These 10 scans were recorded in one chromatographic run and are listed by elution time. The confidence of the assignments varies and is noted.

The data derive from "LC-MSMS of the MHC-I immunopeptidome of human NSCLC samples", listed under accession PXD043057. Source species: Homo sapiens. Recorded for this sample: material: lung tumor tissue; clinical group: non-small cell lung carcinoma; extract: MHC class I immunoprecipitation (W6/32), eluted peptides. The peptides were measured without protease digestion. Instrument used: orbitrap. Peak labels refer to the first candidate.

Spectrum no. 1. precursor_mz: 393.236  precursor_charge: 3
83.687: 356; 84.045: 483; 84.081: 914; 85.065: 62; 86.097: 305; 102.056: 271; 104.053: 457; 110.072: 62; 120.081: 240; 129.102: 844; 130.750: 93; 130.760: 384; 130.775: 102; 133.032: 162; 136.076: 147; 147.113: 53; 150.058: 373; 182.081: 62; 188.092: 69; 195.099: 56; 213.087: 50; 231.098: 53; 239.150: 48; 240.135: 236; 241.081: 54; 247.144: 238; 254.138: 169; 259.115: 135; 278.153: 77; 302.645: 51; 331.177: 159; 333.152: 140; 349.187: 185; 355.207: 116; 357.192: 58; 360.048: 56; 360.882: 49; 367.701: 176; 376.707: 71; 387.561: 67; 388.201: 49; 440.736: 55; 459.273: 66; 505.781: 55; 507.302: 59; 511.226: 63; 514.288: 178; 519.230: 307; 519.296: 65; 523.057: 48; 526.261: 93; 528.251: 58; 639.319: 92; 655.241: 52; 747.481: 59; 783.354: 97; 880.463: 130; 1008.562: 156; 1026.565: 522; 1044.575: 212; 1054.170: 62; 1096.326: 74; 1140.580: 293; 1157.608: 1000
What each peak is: none made
Possible sequences: unknown

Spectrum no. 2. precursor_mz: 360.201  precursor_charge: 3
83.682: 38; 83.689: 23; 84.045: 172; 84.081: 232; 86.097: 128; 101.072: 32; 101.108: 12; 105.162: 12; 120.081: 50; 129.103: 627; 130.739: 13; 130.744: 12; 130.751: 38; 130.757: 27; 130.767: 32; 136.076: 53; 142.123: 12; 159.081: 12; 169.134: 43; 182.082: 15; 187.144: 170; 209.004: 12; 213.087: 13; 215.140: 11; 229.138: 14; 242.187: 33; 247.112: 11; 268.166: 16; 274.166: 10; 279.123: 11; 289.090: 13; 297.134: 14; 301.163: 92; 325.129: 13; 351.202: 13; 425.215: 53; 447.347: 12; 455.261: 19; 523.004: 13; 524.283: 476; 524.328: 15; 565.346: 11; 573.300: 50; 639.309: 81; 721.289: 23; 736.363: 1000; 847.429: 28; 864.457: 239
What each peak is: 182.082 y1+ +Y | 425.215 y3+ +RS | 524.283 y4+ +V | 639.309 y5+ +D | 736.363 y6+ +P | 864.457 y7+ +K | 215.140 b2+ +TI | 847.429 y7-NH3+ | 187.144 a2+ | 213.087 internal PD | 242.187 internal IK | 84.081 immonium K-NH3 | 86.097 immonium L/I | 101.108 immonium K | 136.076 immonium Y
Possible sequences:
1) TIKPDVRSY (high)
PTMs: none
Elemental formula: C48H79N13O15
Calculated monoisotopic mass: 1077.5819 Da
Share of listed intensity explained: 63%
Residues whose order the peaks leave open: T1-I2, R7-S8

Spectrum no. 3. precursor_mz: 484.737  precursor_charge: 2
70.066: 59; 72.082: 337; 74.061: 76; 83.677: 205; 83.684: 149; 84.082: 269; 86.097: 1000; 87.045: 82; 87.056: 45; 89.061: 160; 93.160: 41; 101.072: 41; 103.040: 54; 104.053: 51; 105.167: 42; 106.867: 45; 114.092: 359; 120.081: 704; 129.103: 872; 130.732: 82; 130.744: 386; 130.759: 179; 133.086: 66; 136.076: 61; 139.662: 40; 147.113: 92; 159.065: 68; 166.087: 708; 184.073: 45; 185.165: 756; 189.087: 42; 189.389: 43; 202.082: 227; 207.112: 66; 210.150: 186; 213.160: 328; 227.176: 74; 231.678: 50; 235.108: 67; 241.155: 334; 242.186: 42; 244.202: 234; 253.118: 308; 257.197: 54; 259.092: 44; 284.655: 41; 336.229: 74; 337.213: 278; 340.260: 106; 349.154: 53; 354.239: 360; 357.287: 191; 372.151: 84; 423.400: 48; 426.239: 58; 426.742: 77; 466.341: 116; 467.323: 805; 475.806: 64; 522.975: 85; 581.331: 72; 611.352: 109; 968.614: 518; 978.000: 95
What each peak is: none made
Possible sequences: no confident match

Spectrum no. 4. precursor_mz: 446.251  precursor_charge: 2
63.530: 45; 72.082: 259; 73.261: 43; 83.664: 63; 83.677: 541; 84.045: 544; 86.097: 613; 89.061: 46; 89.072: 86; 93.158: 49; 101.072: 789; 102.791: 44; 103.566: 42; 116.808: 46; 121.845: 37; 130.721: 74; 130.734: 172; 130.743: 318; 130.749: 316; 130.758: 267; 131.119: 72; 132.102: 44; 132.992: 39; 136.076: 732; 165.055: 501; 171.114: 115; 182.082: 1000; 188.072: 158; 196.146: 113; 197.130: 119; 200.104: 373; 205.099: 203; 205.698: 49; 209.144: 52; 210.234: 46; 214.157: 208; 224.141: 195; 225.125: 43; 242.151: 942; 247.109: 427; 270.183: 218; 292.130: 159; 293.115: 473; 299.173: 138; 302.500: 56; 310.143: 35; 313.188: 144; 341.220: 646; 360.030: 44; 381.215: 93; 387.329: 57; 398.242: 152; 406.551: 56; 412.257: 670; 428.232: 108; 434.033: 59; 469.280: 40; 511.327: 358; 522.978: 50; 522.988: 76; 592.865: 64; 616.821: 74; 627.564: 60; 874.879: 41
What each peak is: 182.082 y1+ +Y | 310.143 y2+ +Q | 242.151 b2+ +IQ | 341.220 b3+ +V | 412.257 b4+ +A | 511.327 b5+ +V | 292.130 y2-H2O+ | 293.115 y2-NH3+ | 224.141 b2-H2O+ | 225.125 b2-NH3+ | 214.157 a2+ | 171.114 internal VA | 200.104 internal AQ | 270.183 internal VAV | 299.173 internal QVA | 398.242 internal QVAV | 72.082 immonium V | 84.045 immonium Q-NH3 | 86.097 immonium L/I | 101.072 immonium Q | 136.076 immonium Y
Possible sequences:
1) IQVAVAQY (fairly high)
PTMs: none
Elemental formula: C41H66N10O12
Calculated monoisotopic mass: 890.4862 Da
Share of listed intensity explained: 63%
Residues whose order the peaks leave open: I1-Q2

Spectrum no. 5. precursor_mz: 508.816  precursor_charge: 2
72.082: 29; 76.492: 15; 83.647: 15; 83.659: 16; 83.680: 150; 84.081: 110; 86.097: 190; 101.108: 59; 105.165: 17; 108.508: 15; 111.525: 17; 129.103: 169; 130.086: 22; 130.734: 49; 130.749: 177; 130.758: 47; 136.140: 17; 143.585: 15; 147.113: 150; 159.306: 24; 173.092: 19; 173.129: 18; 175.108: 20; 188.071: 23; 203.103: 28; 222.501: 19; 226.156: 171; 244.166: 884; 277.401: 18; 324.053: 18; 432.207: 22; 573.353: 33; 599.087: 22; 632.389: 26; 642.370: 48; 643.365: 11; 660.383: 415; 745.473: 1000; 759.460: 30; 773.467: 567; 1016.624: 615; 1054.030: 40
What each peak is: none made
Possible sequences: unknown

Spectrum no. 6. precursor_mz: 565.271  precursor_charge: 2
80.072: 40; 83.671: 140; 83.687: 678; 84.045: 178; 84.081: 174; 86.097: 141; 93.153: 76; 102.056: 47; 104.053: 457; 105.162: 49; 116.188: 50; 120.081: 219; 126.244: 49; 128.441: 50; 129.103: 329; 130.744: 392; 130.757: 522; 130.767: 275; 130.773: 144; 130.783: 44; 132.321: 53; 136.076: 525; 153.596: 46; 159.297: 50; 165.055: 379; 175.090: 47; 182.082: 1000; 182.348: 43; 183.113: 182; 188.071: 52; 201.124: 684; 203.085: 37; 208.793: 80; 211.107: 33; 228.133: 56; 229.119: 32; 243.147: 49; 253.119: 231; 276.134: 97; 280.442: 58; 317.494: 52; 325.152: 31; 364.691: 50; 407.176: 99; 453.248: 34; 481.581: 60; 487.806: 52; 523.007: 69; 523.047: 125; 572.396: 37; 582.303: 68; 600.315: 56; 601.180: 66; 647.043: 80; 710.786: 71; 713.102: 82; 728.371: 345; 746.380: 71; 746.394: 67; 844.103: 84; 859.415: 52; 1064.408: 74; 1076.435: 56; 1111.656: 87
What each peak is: none made
Possible sequences: no reliable match

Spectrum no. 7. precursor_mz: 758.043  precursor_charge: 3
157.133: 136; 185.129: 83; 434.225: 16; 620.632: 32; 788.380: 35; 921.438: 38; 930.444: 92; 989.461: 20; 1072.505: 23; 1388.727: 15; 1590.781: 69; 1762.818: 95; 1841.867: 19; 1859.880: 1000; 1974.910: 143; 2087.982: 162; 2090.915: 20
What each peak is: none made
Possible sequences: none found

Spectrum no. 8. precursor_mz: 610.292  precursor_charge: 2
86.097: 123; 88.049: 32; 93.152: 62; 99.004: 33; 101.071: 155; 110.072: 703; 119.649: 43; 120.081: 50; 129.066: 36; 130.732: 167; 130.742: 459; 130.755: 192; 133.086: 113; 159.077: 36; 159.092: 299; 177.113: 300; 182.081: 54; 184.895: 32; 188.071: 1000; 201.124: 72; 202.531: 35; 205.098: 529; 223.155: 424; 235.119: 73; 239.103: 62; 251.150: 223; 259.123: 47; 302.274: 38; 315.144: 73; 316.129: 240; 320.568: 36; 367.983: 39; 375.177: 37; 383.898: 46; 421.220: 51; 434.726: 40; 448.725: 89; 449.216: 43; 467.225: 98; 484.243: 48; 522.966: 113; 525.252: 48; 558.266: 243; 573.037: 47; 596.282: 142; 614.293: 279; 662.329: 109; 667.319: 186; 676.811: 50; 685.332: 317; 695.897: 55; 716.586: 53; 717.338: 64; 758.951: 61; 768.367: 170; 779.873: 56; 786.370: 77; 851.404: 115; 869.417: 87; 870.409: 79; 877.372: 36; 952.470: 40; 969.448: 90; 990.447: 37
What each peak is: 205.098 y1+ +W | 467.225 b4+ | 614.293 b5+ +F | 685.332 b6+ +A | 786.370 b7+ +T | 315.144 y2-H2O+ | 316.129 y2-NH3+ | 449.216 b4-H2O+ | 596.282 b5-H2O+ | 667.319 b6-H2O+ | 768.367 b7-H2O+ | 869.417 b8-H2O+ | 101.071 immonium Q | 110.072 immonium H | 120.081 immonium F | 159.092 immonium W
Possible sequences:
1) ETVHFATTQW (high)
PTMs: none
Elemental formula: C56H78N14O17
Calculated monoisotopic mass: 1218.5669 Da
Share of listed intensity explained: 39%
Residues whose order the peaks leave open: E1-H4, T8-Q9

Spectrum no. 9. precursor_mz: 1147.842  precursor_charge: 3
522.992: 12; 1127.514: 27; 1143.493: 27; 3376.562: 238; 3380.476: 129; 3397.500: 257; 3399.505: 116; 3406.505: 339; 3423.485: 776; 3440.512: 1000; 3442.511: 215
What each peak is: none made
Possible sequences: unidentified

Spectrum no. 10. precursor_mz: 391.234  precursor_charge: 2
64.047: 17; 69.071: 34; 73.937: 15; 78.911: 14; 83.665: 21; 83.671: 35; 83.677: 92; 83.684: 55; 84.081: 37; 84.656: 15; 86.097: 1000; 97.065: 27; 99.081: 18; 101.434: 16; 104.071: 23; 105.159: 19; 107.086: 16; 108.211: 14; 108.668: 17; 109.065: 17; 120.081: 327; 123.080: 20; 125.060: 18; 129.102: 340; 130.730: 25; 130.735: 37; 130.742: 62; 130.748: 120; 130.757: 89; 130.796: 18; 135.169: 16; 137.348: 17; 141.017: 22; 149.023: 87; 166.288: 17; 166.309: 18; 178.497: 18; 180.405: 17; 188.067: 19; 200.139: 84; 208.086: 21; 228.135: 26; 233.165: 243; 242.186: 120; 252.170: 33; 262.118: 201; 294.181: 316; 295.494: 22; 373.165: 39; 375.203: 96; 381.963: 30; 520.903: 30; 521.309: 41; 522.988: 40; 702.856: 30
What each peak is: none made
Possible sequences: unidentified